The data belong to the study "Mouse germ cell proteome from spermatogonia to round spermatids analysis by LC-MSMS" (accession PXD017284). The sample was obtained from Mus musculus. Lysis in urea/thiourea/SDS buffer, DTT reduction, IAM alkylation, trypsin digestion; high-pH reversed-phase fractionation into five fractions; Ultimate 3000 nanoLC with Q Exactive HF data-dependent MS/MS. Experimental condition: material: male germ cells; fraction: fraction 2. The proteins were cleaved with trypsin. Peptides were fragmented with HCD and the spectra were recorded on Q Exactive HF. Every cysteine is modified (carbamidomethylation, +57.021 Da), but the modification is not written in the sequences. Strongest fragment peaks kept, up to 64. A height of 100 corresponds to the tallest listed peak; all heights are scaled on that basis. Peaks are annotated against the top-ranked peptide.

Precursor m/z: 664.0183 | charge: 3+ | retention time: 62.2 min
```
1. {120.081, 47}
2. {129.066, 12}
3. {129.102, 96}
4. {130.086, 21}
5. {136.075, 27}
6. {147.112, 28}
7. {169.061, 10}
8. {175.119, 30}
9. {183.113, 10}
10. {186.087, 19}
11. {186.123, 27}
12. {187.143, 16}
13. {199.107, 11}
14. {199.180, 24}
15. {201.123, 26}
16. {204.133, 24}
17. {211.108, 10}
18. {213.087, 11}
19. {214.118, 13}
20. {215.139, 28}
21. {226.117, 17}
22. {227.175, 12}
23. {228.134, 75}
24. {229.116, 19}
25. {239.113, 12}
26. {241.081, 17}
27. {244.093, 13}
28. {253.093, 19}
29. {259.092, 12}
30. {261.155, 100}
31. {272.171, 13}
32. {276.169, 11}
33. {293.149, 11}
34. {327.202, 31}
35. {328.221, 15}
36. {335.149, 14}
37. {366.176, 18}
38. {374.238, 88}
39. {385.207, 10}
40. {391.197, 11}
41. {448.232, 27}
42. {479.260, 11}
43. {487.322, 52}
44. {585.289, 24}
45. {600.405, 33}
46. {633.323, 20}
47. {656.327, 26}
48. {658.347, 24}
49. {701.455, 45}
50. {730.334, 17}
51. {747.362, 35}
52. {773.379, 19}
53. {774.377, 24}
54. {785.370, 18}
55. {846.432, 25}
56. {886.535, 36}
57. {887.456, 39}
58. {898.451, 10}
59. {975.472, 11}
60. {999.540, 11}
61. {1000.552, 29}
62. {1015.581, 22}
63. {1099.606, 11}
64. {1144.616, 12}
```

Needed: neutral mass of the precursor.
1989.033 Da, obtained as 3 × (m/z − 1.00728).

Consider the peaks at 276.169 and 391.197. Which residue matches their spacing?
The difference is 115.028, which corresponds to aspartate (D), residue mass 115.027.

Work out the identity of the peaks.
120.08 (Imm-F); 129.10 (y1-H2O); 130.09 (y1-NH3); 147.11 (y1); 186.09 (int GQ); 186.12 (y2-H2O); 187.14 (int TL-CO); 199.18 (int LI-CO); 201.12 (int DL-CO); 204.13 (y2); 214.12 (int NV); 215.14 (int TL); 227.18 (int LI); 228.13 (int IGG); 229.12 (int DL); 241.08 (int EE-H2O); 244.09 (int EN); 259.09 (int EE); 261.16 (y3); 276.17 (b2); 328.22 (int TLI); 374.24 (y4); 391.20 (b3); 487.32 (y5); 600.41 (y6); 633.32 (b5); 658.35 (precursor-NH3^3+); 701.46 (y7); 730.33 (b6-NH3); 747.36 (b6); 846.43 (b7); 886.54 (y9); 975.47 (b8); 1015.58 (y10); 1144.62 (y11)

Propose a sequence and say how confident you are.
- FKDLENVEEGQTLIIGGK	very strong, 99%

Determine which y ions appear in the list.
y1, y2, y3, y4, y5, y6, y7, y9, y10 and y11.

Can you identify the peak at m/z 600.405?
Identity of m/z 600.405: y6 - the last 6 residues (LIIGGK), charge 1+.